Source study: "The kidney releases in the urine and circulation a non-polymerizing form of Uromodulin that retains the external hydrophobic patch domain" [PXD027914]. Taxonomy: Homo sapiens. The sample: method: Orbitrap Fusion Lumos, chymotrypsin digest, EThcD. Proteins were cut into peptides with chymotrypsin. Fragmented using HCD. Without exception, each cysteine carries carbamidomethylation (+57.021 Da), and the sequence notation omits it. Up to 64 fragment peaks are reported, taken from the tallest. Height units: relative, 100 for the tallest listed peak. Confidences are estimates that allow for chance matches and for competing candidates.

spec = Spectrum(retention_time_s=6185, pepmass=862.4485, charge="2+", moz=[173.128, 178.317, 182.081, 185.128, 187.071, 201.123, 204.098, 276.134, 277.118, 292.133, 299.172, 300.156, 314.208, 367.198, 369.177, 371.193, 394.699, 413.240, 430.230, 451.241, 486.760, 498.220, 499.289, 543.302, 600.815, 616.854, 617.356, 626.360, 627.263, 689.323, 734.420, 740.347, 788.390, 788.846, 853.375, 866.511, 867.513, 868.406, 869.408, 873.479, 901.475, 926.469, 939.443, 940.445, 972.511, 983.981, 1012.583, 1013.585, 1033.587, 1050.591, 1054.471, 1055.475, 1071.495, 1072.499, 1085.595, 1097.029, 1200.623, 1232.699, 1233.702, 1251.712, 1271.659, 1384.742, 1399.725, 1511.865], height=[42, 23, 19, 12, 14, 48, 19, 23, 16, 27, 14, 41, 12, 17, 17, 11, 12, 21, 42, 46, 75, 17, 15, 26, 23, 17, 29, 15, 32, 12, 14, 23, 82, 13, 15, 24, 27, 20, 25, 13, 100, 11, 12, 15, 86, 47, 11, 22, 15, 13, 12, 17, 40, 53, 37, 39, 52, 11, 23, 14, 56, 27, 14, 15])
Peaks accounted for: 182.081 (y1), 689.323 (b6), 788.390 (b7), 901.475 (b8), 451.241 (b8^2+), 972.511 (b9), 486.760 (b9^2+), 1085.595 (b10), 543.302 (b10^2+), 1200.623 (b11), 600.815 (b11^2+), 1271.659 (b12), 1384.742 (b13), 873.479 (a8), 300.156 (internal-ALD), 314.208 (internal-TVI), 371.193 (internal-ALDA), 413.240 (internal-IALD)
Potential peptides:
1) RSTQDTVIALDALSAY | 0.99
Formula: C74H122N20O27 | Precursor error: +2.1 ppm | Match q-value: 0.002